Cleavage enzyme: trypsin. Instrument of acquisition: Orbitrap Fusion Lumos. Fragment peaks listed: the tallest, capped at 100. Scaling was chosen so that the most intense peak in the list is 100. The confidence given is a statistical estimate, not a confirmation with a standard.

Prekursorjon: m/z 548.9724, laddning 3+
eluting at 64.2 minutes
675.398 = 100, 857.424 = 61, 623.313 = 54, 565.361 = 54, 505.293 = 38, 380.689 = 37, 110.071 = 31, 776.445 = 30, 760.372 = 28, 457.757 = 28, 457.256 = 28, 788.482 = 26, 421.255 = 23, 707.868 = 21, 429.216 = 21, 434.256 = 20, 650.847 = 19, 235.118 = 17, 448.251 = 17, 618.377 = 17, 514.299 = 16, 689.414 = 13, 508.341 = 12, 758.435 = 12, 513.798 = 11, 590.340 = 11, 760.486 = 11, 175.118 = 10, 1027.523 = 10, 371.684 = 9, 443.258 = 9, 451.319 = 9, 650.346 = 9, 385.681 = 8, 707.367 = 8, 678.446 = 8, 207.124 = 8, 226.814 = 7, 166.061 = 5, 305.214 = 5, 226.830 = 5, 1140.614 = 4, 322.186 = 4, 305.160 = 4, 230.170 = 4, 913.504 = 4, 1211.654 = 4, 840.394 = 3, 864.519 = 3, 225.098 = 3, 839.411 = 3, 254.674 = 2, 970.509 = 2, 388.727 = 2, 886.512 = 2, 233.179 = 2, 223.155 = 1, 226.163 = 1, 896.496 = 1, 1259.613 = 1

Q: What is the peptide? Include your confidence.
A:
1) (+304.21)-EALGLPHSDVFR (0.99)

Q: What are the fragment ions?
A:
b4 675.398
y7 857.424
y5 623.313
b2 505.293
y6++ 380.689
immonium H 110.071
y6 760.372
b5 788.482
y3 421.255
y7++ 429.216
b1 434.256
internal PH 235.118
b3 618.377
a5 760.486
y1 175.118
y9 1027.523
y6-H2O++ 371.684
internal PH-CO 207.124
intact tag 305.214
y10 1140.614
y2 322.186
y2-NH3 305.160
y11 1211.654
y7-NH3 840.394
internal HS 225.098
y7-H2O 839.411
y8 970.509

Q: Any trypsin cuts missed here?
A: It has none.

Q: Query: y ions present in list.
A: y1, y2, y3, y5, y6, y7, y8, y9, y10 and y11.